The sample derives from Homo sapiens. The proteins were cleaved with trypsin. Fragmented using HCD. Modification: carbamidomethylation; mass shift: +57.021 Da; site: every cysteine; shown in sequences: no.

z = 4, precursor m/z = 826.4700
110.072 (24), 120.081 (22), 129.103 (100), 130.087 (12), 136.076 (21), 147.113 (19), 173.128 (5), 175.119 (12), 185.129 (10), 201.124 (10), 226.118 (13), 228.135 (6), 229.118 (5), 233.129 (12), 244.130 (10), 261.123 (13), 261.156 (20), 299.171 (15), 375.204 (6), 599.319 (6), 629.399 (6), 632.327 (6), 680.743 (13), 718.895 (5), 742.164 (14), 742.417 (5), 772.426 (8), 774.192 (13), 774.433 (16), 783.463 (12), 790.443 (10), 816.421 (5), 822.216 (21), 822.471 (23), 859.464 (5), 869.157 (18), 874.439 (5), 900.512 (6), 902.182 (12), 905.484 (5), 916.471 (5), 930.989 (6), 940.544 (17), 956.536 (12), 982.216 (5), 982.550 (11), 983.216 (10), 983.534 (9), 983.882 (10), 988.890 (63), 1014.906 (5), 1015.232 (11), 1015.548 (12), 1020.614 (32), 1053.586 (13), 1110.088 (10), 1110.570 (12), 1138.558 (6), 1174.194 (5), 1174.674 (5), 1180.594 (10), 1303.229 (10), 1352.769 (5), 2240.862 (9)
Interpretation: [-17.0265]-QVKPYVEEGLHPQIIIRAFRTATQLAVNK (very likely, 90%)
Modified residues: cyclisation to pyroglutamate on the N-terminus; Formula: C151H244N42O41; Calculated mass: 3301.8299 Da; Mass error: +6.3 ppm; Source protein: T-complex protein 1 subunit eta (CCT7, Q99832); Location: 107-135; Protein's organism: Homo sapiens; Residues whose order the peaks leave open: Q1-K3, G9-H11, P12-V27
Peak identities:
- imm H, 110.07
- imm F, 120.08
- y1-H2O, 129.10
- y1-NH3, 130.09
- imm Y, 136.08
- y1, 147.11
- internal LA, 185.13
- internal VE-CO, 201.12
- internal PQ, 226.12
- internal VE, 229.12
- internal PY-CO, 233.13
- y2-NH3, 244.13
- internal PY, 261.12
- y2, 261.16
- b5, 599.32
- b11++, 632.33
- y18+++, 680.74
- precursor-NH3++++, 822.22
- precursor-NH3++++ M+1, 822.47
- y23+++, 869.16
- y24+++, 902.18
- y25+++, 956.54
- y26+++, 988.89
- b27+++, 1014.91
- b27+++ M+1, 1015.23
- y18++, 1020.61
- y21++, 1174.19
- y23++, 1303.23
- y24++, 1352.77